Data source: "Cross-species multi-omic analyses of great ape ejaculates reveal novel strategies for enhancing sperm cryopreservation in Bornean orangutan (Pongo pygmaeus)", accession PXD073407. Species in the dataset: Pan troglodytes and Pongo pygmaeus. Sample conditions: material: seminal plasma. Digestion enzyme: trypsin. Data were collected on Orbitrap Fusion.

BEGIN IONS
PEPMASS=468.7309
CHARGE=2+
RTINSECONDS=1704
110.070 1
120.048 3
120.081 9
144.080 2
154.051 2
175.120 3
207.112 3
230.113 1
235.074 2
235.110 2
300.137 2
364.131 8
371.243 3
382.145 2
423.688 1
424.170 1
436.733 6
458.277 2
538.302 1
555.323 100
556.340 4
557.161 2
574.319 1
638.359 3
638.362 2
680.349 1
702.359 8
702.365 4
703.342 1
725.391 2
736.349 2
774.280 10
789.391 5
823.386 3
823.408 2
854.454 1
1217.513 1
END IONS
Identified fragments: 555.323 [y5+], 120.081 [F immonium], 364.131 [b3-H2O+], 702.359 [y6+], 789.391 [y7+], 175.120 [y1+], 207.112 [a2+], 371.243 [y3+], 382.145 [b3+], 235.110 [b2+], 458.277 [y4+], 638.362 [y6-CH4SO+], 538.302 [y5-NH3+]
Hits:
1) FSM[+15.9949]PSPVR 0.99
Elemental formula: C41H65N11O12S | Calculated mass: 935.4535 Da | Intensity explained: 72% | Stretches of unproven order: P6-V7